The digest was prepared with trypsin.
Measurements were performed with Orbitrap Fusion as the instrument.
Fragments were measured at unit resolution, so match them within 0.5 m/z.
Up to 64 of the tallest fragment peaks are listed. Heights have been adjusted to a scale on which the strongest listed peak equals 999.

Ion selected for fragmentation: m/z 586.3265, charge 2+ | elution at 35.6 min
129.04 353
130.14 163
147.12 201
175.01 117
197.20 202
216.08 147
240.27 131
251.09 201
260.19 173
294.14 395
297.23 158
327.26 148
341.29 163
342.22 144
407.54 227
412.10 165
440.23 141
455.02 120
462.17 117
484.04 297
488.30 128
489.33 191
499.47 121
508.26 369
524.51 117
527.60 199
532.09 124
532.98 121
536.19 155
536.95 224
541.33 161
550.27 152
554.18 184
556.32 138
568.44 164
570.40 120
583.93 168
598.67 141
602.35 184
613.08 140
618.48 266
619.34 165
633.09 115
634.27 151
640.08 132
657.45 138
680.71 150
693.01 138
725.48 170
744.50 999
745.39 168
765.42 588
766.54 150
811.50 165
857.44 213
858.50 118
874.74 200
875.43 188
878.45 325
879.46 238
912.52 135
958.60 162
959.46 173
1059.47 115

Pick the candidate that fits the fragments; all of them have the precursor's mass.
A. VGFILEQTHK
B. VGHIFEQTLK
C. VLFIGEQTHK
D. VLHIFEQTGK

Select B (VGHIFEQTLK). The number of matched b and y ions is 3 for A, 15 for B, 3 for C and 4 for D.

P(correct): 99%
Assignments: 147.12 y1, 260.19 y2, 489.33 y4, 618.48 y5, 765.42 y6, 878.45 y7, 508.26 y8^2+, 536.95 y9^2+, 294.14 b3, 811.50 b7, 912.52 b8, 129.04 a2, 766.54 y6 iso1